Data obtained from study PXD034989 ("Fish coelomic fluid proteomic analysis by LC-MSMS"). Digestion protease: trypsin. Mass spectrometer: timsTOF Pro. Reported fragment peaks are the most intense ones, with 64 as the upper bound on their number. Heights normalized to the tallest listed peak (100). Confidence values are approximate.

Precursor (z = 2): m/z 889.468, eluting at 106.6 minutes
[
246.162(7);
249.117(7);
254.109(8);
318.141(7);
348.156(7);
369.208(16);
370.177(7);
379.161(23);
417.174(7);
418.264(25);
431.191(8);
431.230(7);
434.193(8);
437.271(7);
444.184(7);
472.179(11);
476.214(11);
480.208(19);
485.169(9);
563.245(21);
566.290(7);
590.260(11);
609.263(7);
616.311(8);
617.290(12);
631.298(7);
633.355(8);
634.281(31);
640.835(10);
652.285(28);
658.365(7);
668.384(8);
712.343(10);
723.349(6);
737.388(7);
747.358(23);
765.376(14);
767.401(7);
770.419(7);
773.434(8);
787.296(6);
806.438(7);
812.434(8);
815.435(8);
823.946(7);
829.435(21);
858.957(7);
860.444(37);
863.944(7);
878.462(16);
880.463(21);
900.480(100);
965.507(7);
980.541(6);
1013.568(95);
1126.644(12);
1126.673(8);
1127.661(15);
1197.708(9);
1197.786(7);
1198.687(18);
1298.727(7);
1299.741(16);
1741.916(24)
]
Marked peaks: 418.264 y4, 829.435 y7 +YTF, 900.480 y8 +A, 1013.568 y9 +L, 1126.644 y10 +L, 1298.727 y12 +TA, 379.161 b3 +NTY, 480.208 b4 +T, 652.285 b6 +TA, 765.376 b7 +L, 878.462 b8 +L, 823.946 y15-NH3++, 563.245 b5-H2O, 634.281 b6-H2O, 747.358 b7-H2O, 860.444 b8-H2O, 880.463 precursor-H2O++
Top hit: NTYTTALLAYTFSLAK
Reliability: 50%
Alternatives: NTYTTALIAYTFSLAK (prob. 50%)
Neutral mass: 1776.921 Da